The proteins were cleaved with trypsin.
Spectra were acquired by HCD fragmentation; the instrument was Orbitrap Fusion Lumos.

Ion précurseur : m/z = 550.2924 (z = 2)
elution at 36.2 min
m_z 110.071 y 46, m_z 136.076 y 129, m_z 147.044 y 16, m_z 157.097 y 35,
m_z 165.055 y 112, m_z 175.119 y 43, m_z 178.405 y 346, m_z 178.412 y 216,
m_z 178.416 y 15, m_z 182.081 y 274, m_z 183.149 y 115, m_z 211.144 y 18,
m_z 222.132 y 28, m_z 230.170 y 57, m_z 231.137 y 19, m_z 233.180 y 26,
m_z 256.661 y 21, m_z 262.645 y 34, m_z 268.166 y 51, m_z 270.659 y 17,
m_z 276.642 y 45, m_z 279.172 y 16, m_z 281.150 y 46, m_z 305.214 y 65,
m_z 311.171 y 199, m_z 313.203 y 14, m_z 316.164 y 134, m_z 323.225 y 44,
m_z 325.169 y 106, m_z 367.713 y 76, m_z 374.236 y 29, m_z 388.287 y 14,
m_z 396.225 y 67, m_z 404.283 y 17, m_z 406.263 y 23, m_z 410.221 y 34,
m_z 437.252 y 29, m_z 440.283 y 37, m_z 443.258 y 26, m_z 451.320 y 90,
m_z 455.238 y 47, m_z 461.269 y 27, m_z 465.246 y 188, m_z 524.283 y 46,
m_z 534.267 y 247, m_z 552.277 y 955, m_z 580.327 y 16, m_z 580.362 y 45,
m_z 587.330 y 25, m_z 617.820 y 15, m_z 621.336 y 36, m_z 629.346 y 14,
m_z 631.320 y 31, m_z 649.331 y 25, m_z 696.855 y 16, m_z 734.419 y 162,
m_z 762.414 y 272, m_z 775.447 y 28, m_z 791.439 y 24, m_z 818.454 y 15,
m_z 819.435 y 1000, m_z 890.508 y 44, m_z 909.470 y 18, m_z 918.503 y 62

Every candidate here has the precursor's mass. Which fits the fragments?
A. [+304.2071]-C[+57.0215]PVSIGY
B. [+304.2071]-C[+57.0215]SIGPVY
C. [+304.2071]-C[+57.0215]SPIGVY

C; [+304.2071]-C[+57.0215]SPIGVY. Tally of matched b and y ions: 3 for A, 6 for B and 8 for C.

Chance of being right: 0.99
Ion assignments: b5 819.44, b2 552.28, y1 182.08, b4 762.41, b2-H2O 534.27, b1 465.25, a4 734.42, imm. Y 136.08, int PI-CO 183.15, intact tag 305.21, b6 918.50, int PIG 268.17, y2 281.15, a2 524.28, a6 890.51, a3 621.34, int GV 157.10, b3-H2O 631.32, a1 437.25, b3 649.33, a5 791.44, int PI 211.14